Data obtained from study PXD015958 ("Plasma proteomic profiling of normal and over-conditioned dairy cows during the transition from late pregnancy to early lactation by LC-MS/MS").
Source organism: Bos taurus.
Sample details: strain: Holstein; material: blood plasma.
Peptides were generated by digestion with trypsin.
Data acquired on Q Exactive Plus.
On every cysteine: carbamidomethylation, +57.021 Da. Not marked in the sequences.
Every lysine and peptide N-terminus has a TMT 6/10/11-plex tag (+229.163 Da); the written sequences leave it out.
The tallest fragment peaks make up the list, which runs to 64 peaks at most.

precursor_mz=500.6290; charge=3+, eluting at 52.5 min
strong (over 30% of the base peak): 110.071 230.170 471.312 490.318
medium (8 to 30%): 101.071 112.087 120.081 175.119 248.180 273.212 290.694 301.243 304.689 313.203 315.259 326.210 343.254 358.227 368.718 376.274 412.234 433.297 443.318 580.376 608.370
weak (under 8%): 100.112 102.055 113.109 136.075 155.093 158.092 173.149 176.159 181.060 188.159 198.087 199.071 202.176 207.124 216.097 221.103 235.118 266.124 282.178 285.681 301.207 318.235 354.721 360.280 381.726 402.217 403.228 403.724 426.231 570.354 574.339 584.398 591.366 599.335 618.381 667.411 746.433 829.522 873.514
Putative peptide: QLFQSPHGK
Probability: 0.99
Mods: only the fixed ones
Intensity explained: 46%
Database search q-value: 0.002
Taxon: Bos taurus
Peak annotations: imm Q = 101.071 | imm H = 110.071 | imm F = 120.081 | intact tag = 230.170 | y3^2 = 285.681 | b1 = 358.227 | y5-H2O^2 = 368.718 | y1 = 376.274 | y2 = 433.297 | a2 = 443.318 | b2 = 471.312 | y3 = 570.354 | b3 = 618.381 | y4 = 667.411 | b4 = 746.433